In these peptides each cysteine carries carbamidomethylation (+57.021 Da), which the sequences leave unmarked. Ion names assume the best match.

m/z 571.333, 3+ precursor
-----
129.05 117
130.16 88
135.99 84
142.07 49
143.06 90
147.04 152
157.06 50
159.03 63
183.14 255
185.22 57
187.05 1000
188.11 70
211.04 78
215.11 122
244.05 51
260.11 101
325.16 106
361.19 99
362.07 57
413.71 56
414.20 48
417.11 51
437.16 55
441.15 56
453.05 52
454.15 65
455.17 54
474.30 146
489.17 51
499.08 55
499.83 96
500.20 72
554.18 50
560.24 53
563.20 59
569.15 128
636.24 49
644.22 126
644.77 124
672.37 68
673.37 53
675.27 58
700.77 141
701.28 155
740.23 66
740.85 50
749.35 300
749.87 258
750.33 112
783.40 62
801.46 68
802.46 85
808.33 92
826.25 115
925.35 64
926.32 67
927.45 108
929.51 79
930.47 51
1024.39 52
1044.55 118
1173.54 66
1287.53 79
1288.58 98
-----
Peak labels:
y(1) +K	147.04
y(2) +I	260.11
y(3) +T	361.19
y(4) +L	474.30
y(6) +VV	672.37
y(7) +E	801.46
y(8) +K	929.51
y(9) +D	1044.55
y(10) +E	1173.54
y(11) +N	1287.53
y(11)++	644.22
y(12)++ +L	701.28
y(13)++ +P	749.35
b(2) +TL	215.11
y(1)-H2O	129.05
a(2)	187.05
y(8) 13C	930.47
Proposed peptide: TLPLNEDKEVVLTIK (99%)
Mods: none; Chemical formula: C77H134N18O25; Cleavages seen: 12 of 14; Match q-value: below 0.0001; Organism: Trichodesmium erythraeum; Precursor neutral mass: 1710.977 Da

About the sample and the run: The specimen is from Trichodesmium erythraeum IMS101. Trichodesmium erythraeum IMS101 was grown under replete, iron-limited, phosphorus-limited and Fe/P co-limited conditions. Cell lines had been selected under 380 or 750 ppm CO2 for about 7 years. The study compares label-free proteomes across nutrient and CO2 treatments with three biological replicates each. Recorded for this sample: strain: IMS101. Cleavage enzyme: trypsin. These spectra were measured on Orbitrap Fusion. MS2 resolution: low (0.5 m/z tolerance).